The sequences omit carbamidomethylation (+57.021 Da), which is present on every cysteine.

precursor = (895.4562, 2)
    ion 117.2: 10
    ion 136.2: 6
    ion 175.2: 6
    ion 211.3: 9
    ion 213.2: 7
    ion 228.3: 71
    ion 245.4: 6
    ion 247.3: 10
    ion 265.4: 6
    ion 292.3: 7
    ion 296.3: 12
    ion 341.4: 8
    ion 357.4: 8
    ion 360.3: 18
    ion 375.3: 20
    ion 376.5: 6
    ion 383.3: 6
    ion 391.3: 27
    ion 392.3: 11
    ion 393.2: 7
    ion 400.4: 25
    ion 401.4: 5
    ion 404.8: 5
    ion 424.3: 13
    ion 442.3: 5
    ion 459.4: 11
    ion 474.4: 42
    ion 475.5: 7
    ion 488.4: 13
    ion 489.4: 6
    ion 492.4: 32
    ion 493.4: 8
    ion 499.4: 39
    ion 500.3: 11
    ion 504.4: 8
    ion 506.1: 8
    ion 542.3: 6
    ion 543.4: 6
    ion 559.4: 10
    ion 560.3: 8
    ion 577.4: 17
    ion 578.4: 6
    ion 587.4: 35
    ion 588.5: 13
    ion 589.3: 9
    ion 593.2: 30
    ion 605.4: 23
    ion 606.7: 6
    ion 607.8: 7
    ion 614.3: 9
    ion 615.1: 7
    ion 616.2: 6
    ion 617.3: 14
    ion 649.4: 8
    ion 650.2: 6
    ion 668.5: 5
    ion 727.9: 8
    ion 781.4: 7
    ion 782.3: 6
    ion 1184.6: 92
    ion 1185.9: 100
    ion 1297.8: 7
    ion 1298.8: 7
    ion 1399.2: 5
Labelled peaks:
175.2 → y1
400.4 → y4
499.4 → y5
614.3 → y6
1184.6 → y12
593.2 → y12++
1297.8 → y13
649.4 → y13++
781.4 → y15++
228.3 → b2
391.3 → b3
492.4 → b4
605.4 → b5
383.3 → y4-NH3
211.3 → b2-NH3
474.4 → b4-H2O
587.4 → b5-H2O
577.4 → a5
136.2 → immonium Y
401.4 → y4 iso1
493.4 → b4 iso1
500.3 → y5 iso1
1298.8 → y13 iso1
Suggested sequence: VQYTLPDGSTLDVGPAR isolated at M+1
Estimated confidence: 0.90
Chemical formula: C78H125N21O27 | Calculated monoisotopic mass: 1787.9054 Da | Cleavages seen: 8 of 16 | Organism: Mus musculus | Measured neutral mass: 1788.898 Da (M+1 peak) | Residues whose order the peaks leave open: V1-Q2, P6-L11, G14-A16

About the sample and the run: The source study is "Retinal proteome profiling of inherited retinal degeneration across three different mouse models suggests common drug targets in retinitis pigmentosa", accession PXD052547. Derived from Mus musculus. Sample conditions: material: retina; genotype: RhoP23H/WT heterozygous; health: retinitis pigmentosa model (autosomal dominant). The proteins were cleaved with trypsin. Measured on Orbitrap Fusion Lumos (HCD). Fragment masses are of low resolution, good to about 0.5 m/z.